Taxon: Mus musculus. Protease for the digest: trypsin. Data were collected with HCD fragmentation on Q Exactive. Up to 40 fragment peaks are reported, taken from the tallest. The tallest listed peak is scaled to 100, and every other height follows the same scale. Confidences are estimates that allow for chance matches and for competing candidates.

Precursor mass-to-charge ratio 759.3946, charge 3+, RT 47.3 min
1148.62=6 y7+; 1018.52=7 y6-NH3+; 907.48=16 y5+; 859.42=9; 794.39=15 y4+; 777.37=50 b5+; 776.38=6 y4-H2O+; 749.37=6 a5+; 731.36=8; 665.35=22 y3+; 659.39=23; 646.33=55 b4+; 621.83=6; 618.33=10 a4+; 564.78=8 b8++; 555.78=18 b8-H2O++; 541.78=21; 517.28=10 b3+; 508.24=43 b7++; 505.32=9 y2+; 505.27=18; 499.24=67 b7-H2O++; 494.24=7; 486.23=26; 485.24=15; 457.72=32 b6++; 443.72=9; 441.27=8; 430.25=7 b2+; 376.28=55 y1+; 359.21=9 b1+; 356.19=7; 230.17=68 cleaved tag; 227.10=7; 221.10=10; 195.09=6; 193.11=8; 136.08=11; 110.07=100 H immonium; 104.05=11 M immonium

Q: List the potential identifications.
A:
#1 [TMT6plex]-EASEMHTLLQLEC[Carbamidomethyl]EK[TMT6plex]	0.99

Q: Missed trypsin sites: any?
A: Zero missed sites.

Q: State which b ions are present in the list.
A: b1, b2, b3, b4, b5, b6, b7 and b8.